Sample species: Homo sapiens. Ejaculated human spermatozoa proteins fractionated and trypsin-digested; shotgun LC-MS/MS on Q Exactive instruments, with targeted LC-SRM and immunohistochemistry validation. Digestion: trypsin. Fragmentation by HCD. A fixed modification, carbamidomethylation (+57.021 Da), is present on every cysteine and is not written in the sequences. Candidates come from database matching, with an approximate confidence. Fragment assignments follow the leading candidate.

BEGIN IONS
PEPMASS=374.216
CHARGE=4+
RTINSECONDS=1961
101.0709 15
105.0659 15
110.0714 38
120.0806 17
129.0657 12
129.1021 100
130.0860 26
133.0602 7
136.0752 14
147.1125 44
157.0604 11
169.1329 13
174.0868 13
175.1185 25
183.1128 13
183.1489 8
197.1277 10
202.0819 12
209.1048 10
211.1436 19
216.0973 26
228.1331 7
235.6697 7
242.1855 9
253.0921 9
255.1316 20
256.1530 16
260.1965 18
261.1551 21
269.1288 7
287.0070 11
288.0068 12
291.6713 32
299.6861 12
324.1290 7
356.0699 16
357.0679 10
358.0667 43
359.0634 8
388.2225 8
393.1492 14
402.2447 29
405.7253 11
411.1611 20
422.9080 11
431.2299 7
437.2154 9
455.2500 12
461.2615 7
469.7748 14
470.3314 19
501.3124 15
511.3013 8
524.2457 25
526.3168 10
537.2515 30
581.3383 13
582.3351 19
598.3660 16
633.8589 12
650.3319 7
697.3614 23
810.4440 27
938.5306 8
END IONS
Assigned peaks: 147.1125 [y1+ +K] | 261.1551 [y2+ +N] | 511.3013 [y4+ +HL] | 256.1530 [y4++] | 582.3351 [y5+ +A] | 291.6713 [y5++] | 697.3614 [y6+ +D] | 810.4440 [y7+ +I] | 405.7253 [y7++] | 938.5306 [y8+ +K] | 469.7748 [y8++] | 526.3168 [y9++ +I] | 633.8589 [y11++ +SQ] | 422.9080 [y11+++] | 228.1331 [b2+ +IN] | 129.1021 [y1-H2O+] | 130.0860 [y1-NH3+] | 461.2615 [y8-NH3++] | 581.3383 [y10-H2O++] | 324.1290 [int DAH] | 437.2154 [int IDAH] | 101.0709 [imm. Q] | 110.0714 [imm. H]
Call: INSQIKIDAHLNK 99%
Modified residues: none
Explained intensity: 44%
Bond coverage: 9 of 12
Source protein: Ubiquitin-like modifier-activating enzyme 6 (UBA6, A0AVT1)
Position in protein: 532-544
Measured neutral mass: 1492.835 Da
Order taken from the database: I1-N2, S3-Q4, H10-L11